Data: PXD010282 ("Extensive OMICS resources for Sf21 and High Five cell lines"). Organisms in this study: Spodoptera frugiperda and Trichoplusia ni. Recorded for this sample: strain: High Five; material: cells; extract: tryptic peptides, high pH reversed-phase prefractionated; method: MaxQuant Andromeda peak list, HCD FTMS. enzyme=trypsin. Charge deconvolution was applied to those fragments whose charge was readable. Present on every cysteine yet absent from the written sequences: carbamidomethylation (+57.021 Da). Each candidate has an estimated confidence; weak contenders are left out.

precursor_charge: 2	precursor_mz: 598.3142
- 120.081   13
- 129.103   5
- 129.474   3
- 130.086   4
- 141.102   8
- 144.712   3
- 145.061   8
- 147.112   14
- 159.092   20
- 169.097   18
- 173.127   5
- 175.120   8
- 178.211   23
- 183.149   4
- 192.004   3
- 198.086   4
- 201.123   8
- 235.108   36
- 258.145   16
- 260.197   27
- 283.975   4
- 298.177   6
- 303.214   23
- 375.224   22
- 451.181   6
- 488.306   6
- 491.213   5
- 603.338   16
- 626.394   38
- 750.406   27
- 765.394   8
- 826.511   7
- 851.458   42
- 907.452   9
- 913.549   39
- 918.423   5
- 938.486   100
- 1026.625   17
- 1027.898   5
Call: SGLSTFDIDLK, probability 99%
Mass error: +0.5 ppm | Bond coverage: 9 of 10 | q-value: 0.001 | Precursor neutral mass: 1194.614 Da | Specificity: one end was not made by the enzyme
Ions assigned: 120.081 (immonium F), 129.103 (y1-H2O), 130.086 (y1-NH3), 145.061 (b2), 147.112 (y1), 173.127 (int LS-CO), 201.123 (int LS), 258.145 (b3), 260.197 (y2), 375.224 (y3), 451.181 (int STFD), 488.306 (y4), 491.213 (int FDID), 603.338 (y5), 750.406 (y6), 851.458 (y7), 918.423 (b9-H2O), 938.486 (y8)